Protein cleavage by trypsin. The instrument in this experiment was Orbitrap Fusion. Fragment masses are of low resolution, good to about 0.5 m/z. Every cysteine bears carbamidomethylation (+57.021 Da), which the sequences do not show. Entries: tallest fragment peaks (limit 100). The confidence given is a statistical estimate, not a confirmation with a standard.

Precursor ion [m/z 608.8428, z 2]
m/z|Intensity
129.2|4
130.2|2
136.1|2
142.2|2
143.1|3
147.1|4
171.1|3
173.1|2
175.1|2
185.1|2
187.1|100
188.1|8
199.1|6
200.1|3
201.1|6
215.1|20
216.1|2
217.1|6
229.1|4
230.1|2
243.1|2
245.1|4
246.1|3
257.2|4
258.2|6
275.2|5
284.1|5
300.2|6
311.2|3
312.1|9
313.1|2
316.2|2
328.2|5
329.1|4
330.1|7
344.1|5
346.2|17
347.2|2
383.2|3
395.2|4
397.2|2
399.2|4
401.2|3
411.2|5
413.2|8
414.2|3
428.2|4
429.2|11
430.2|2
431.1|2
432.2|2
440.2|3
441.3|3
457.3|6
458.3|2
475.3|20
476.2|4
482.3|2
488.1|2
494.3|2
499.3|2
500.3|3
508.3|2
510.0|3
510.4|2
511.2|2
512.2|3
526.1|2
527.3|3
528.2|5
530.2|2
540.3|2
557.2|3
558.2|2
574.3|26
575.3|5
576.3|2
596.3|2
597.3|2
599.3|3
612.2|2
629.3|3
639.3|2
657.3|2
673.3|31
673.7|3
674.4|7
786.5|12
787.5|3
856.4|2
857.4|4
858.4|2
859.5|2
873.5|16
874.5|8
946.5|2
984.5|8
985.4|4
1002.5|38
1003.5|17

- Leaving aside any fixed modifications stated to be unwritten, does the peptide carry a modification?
  No, there is none to report.

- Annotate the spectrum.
  y1 at 147.1, y2 at 275.2, y3 at 346.2, y4 at 475.3, y5 at 574.3, y6 at 673.3, y7 at 786.5, y8 at 873.5, y9 at 1002.5, b2 at 215.1, b3 at 344.1, b4 at 431.1, y2-H2O at 257.2, y4-H2O at 457.3, y9-H2O at 984.5, b4-H2O at 413.2, a2 at 187.1, a3 at 316.2, b4-H2O iso1 at 414.2, y4 iso1 at 476.2, y5 iso1 at 575.3, y7 iso1 at 787.5, y8 iso1 at 874.5, y9-H2O iso1 at 985.4, y9 iso1 at 1003.5

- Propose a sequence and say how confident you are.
  TIESIVVEAQK (0.99)

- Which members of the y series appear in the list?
  y1, y2, y3, y4, y5, y6, y7, y8 and y9.

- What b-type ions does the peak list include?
  b2, b3 and b4.